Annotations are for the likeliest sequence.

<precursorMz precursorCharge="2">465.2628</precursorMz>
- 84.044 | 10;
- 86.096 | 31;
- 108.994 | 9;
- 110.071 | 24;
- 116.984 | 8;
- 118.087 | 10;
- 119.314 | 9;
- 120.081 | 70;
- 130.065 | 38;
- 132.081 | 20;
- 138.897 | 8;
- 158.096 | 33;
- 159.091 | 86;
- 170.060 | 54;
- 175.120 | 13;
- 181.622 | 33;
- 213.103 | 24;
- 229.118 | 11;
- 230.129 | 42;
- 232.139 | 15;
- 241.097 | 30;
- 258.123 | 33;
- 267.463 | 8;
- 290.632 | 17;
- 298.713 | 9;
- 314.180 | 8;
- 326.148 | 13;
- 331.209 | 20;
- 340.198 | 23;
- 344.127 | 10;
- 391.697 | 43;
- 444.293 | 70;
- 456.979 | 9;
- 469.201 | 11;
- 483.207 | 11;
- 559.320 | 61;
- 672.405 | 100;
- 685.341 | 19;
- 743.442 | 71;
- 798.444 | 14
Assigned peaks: y1 +R (175.120), y2 +G (232.139), y3 +V (331.209), y4 +I (444.293), y5 +D (559.320), y6 +L (672.405), y7 +A (743.442), b2 +WA (258.123), y3-NH3 (314.180), a2 (230.129), LD internal (229.118), Imm-L/I (86.096), Imm-W (159.091)
What it could be:
#1 WALDIVGR, probability 0.99
Formula: C43H68N12O11
Precursor mass error: -2.2 ppm
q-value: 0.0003

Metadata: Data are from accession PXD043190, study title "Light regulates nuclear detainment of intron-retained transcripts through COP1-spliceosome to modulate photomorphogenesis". Sample from Arabidopsis thaliana. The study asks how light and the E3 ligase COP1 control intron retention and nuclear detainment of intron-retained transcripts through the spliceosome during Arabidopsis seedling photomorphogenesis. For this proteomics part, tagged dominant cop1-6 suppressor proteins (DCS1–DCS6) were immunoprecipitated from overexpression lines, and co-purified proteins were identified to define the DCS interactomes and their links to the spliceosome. Enzyme used for proteolysis: trypsin. The peptide ions were fragmented by HCD; the mass spectrometer was Orbitrap Fusion.